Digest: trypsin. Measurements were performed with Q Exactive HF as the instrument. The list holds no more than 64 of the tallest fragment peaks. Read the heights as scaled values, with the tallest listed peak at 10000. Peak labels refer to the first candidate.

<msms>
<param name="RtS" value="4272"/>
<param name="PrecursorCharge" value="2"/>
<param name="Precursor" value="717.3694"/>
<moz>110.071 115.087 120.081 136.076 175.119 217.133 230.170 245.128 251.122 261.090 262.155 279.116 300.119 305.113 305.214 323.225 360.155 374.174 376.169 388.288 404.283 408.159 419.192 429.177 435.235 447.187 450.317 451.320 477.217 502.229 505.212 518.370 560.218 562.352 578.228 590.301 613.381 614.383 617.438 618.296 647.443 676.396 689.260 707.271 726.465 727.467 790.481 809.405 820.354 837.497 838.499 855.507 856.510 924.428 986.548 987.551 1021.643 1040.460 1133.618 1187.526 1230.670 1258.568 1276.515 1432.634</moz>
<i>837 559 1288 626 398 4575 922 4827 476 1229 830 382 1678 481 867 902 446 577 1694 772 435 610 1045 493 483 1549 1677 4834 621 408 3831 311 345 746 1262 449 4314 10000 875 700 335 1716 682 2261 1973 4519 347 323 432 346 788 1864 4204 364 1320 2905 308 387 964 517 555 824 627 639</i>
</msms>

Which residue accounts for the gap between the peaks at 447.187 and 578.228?
Spacing 131.041 -> methionine (M), residue mass 131.040.

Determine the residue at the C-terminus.
That is lysine (K).

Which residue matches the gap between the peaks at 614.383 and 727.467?
The spacing comes out at 113.084. That corresponds to leucine or isoleucine (L/I), residue mass 113.084.

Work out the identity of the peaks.
ion	m/z
y2	614.383
y1	451.320
internal-PF	245.128
internal-PF-CO	217.133
y3	727.467
y4	856.510
internal-PFME	505.212
y5	987.551
b6	707.271
internal-PFM	376.169
b3	300.119
b4	447.187
immonium F	120.081
b5	578.228
internal-ME	261.090
a4	419.192
cleaved tag	305.214
y4-H2O	838.499
internal-PFMEI	618.296
b6-H2O	689.260
immonium Y	136.076
internal-FME	408.159
internal-MEI	374.174
b4-H2O	429.177
internal-FM-CO	251.122
internal-DPF	360.155
b7	820.354
internal-FM	279.116
b5-H2O	560.218

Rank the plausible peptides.
SDPFMEIYK(tmtpro) (0.99)